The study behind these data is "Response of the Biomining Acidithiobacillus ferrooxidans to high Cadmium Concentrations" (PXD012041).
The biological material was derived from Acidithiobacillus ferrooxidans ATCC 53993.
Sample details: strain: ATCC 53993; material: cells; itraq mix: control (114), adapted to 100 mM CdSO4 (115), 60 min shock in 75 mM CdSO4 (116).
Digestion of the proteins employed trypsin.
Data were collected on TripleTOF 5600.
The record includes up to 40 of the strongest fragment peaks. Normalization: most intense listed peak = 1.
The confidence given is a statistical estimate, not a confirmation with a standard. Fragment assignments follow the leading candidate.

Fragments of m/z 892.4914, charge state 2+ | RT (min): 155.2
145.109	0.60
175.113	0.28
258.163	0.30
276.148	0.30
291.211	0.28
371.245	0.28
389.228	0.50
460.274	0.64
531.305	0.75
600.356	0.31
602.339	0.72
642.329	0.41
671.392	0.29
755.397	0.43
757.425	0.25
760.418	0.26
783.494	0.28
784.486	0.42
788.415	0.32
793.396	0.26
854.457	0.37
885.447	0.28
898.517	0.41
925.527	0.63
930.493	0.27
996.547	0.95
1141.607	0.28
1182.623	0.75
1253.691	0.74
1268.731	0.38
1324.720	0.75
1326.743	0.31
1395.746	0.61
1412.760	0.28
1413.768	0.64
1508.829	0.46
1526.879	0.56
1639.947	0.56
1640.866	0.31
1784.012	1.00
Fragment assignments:
642.329  y7
755.397  y8
925.527  y10
996.547  y11
1182.623  y12
1253.691  y13
1324.720  y14
1395.746  y15
1508.829  y16
276.148  b1
389.228  b2
460.274  b3
531.305  b4
602.339  b5
788.415  b6
930.493  b8
145.109  whole tag
Suggested sequence: [iTRAQ4plex]-MLAAAWAAVLAGGGQPR [99%]
Mods: an iTRAQ 4-plex tag on the N-terminus
Calculated monoisotopic mass: 1782.9685 Da
Precursor error: -0.1 ppm
Observed mass: 1782.968 Da
Residues whose order the peaks leave open: A11-R17